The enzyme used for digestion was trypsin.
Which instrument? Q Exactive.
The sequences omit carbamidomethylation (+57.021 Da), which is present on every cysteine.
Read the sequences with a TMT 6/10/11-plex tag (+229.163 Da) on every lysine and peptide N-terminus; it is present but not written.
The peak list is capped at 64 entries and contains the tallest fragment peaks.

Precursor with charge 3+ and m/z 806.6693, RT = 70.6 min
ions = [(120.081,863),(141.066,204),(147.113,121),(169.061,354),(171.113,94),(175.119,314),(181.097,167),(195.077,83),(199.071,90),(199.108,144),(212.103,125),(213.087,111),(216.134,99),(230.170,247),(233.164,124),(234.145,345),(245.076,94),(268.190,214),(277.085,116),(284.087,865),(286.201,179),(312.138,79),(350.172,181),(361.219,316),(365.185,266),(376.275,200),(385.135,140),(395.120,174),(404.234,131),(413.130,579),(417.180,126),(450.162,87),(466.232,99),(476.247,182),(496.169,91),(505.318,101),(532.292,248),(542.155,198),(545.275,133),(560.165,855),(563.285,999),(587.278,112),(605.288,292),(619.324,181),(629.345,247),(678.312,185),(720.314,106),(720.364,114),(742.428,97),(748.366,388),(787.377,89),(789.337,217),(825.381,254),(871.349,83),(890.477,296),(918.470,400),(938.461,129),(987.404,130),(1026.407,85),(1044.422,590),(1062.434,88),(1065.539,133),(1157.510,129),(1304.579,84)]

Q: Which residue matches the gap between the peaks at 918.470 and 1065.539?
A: They sit 147.069 apart, and that matches phenylalanine (F) (residue mass 147.068).

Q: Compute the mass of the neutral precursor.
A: 2416.986 Da, the result of (m/z minus 1.00728) times 3.

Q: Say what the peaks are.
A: {"175.119": "y1", "361.219": "y3", "476.247": "y4", "605.288": "y5", "720.314": "y6", "404.234": "b2", "532.292": "b3", "619.324": "b4", "748.366": "b5", "918.470": "b7", "1065.539": "b8", "587.278": "y5-H2O", "789.337": "y7-H3PO4", "787.377": "b6-H2O", "890.477": "a7", "120.081": "Imm-F", "230.170": "cleaved tag"}

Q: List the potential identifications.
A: SSQSEGIFLGS[Phospho]ES[Phospho]DEDSVR (99%)

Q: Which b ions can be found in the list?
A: b2, b3, b4, b5, b7 and b8.